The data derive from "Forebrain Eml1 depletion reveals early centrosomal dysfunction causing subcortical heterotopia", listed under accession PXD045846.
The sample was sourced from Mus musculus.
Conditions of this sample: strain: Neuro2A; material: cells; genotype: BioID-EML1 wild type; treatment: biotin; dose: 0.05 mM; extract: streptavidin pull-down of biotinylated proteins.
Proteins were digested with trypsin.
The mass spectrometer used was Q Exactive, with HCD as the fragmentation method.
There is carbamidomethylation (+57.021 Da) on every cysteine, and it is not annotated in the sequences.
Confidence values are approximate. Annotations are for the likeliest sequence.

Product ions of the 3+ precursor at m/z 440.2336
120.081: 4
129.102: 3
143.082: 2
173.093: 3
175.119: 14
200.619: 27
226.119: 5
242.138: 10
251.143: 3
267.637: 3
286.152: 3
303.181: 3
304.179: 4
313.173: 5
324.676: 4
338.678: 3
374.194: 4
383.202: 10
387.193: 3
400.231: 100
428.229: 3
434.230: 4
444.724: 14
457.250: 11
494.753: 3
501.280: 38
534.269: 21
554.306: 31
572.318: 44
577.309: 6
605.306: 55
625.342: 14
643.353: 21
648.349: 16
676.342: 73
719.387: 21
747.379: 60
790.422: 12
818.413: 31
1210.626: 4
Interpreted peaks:
y(1) +R	175.12
y(2) +Q	303.18
y(3) +P	400.23
y(3)^2+	200.62
y(4) +T	501.28
y(4)^2+	251.14
y(5) +A	572.32
y(6) +A	643.35
b(2) +FR	304.18
b(4) +TE	534.27
b(4)^2+	267.64
b(5) +A	605.31
b(6) +A	676.34
b(6)^2+	338.68
b(7) +A	747.38
b(7)^2+	374.19
b(8) +A	818.41
y(2)-17	286.15
y(3)-17	383.20
y(4)-18^2+	242.14
y(5)-18	554.31
y(6)-18	625.34
y(6)-18^2+	313.17
y(11)-18^2+	577.31
a(6)	648.35
a(7)	719.39
a(8)	790.42
precursor-18^3+	434.23
internal AA	143.08
internal AT	173.09
internal PQ	226.12
F immonium	120.08
ID: FRTEAAAATPQR (prob. 99%)
Theoretical neutral mass: 1317.6789 Da
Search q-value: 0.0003
Stretches of unproven order: F1-R2, T3-E4